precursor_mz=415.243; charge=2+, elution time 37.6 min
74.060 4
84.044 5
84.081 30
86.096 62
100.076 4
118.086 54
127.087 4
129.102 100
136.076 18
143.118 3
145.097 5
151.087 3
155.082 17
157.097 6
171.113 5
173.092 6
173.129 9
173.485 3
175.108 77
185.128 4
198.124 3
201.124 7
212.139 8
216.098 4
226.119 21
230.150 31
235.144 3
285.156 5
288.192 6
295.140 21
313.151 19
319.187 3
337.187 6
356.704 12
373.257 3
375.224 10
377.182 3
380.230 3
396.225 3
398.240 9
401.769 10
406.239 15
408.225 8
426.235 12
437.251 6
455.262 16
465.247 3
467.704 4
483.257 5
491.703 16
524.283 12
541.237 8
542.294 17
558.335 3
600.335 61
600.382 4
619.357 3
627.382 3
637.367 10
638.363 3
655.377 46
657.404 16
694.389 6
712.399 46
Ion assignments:
74.060  imm. T
84.081  imm. K-NH3
86.096  imm. L/I
100.076  y1-H2O
118.086  y1
127.087  int. PG-CO
143.118  int. LG-CO
155.082  int. PG
157.097  y2-H2O
171.113  int. LG
173.129  int. SL-CO
175.108  y2
201.124  int. SL
212.139  b2-H2O
216.098  int. GAS
226.119  int. PGA
230.150  b2
288.192  y3
313.151  int. PGAS
319.187  b7-H2O²⁺
356.704  b8²⁺
375.224  y4
406.239  parent-H2O²⁺
426.235  int. PGASL
437.251  b5-H2O
455.262  b5
483.257  int. PGASLG
524.283  b6-H2O
542.294  b6
600.335  y7
627.382  a7
637.367  b7-H2O
655.377  b7
694.389  b8-H2O
712.399  b8
Proposed sequence: KTPGASLGV (prob. 99%)
Chemical formula: C36H64N10O12
Calculated monoisotopic mass: 828.4705 Da
Cleavages seen: 5 of 8
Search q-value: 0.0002
Protein: Glutamate receptor-interacting protein 1 (GRIP1, Q9Y3R0)
Neutral mass: 828.471 Da
Residues the ladder does not order: K1-T2, P3-A5

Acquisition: The material is from Homo sapiens. Sample details: run type: fraction series; strain: SK-N-MC expressing HLA-A*02:01; material: cells; health: Ewing sarcoma; treatment: interferon gamma; dose: 100 IU/mL; time: 24 h; extract: HLA class I peptides (bb7.2 immunoprecipitation); fraction: 4. The peptides were analyzed without enzymatic digestion. These are HCD spectra acquired on Orbitrap Fusion.